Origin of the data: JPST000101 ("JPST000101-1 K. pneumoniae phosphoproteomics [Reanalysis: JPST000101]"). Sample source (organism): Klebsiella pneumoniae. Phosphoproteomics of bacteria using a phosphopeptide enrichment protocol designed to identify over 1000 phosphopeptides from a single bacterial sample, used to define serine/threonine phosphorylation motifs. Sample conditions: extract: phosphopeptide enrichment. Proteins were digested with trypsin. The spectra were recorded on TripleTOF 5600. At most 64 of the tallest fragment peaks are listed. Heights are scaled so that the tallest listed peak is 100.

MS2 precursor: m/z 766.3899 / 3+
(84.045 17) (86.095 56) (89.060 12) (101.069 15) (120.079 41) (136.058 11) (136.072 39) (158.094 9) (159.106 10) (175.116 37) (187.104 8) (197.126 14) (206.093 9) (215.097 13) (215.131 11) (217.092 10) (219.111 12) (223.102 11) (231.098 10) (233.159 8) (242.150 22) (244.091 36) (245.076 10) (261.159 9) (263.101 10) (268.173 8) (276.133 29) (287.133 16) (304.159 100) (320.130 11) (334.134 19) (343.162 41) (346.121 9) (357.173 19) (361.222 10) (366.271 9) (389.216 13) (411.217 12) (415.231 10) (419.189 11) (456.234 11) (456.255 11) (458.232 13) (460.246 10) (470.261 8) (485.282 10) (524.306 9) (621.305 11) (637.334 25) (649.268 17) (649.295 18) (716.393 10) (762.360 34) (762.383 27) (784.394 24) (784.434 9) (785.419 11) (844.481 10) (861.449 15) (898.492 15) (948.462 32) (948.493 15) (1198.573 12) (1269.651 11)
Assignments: y1 = 175.12; y2 = 304.16; y3 = 419.19; y5 = 649.27; y6 = 762.36; y8 = 948.46; y10 = 1198.57; b3 = 343.16; b6 = 716.39; y1-NH3 = 158.09; y2-NH3 = 287.13; AGL internal = 242.15; FAG internal = 276.13; TED internal = 346.12; DQL internal = 357.17; IFAG internal = 389.22; DQLI internal = 470.26; imm(E-H2O) = 84.05; imm(L/I) = 86.10; imm(Q) = 101.07; imm(F) = 120.08
Peptide: VDQLIFAGLAASYSVLTEDER (90%)
Modifications: none | Intensity explained: 49% | Bonds covered: 9 of 20 | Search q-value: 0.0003 | Order taken from the database: V1-Q3, L4-F6, A7-A11, S12-Y13, S14-V15, T17-E18